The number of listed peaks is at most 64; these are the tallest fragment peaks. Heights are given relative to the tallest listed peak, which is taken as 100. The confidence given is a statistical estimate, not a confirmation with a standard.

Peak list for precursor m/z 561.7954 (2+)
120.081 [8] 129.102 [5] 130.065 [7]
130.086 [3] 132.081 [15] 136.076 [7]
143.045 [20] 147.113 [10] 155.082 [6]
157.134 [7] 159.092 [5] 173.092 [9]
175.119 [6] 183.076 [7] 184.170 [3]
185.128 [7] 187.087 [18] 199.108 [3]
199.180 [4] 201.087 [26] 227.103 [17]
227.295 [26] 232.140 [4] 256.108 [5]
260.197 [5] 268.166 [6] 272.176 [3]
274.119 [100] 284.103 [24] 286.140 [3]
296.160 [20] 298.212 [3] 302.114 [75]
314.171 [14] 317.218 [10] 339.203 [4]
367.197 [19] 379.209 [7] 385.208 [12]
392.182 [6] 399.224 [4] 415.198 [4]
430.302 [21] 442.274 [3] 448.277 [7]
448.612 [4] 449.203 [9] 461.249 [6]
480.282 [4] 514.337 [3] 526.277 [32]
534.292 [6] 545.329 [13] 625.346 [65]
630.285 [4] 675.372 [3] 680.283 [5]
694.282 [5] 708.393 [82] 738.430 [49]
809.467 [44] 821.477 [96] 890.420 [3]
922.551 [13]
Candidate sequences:
#1 DWIYDLGIK 0.99
Modifications: none
Share of listed intensity explained: 47%
Backbone bonds with an ion: 7 of 8
Protein match: Carboxypeptidase B2 (CPB2, Q96IY4)
Protein positions: 371-379
Measured neutral mass: 1121.576 Da
Cleavage: one end was not made by the enzyme
Residues the ladder does not order: D1-W2
Peak annotations:
- 129.102: y1-H2O
- 130.086: y1-NH3
- 136.076: Y immonium
- 147.113: y1
- 159.092: W immonium
- 260.197: y2
- 274.119: a2
- 284.103: b2-H2O
- 286.140: int(DLG)
- 302.114: b2
- 317.218: y3
- 392.182: int(IYD)
- 399.224: int(DLGI)
- 415.198: b3
- 430.302: y4
- 449.203: int(YDLG)
- 545.329: y5
- 708.393: y6
- 821.477: y7

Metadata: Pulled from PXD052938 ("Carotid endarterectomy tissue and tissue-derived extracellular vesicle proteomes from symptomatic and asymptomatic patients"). Biological source: Homo sapiens. Cleavage enzyme: trypsin. The spectra come from Orbitrap Exploris 480, and fragmentation was by HCD.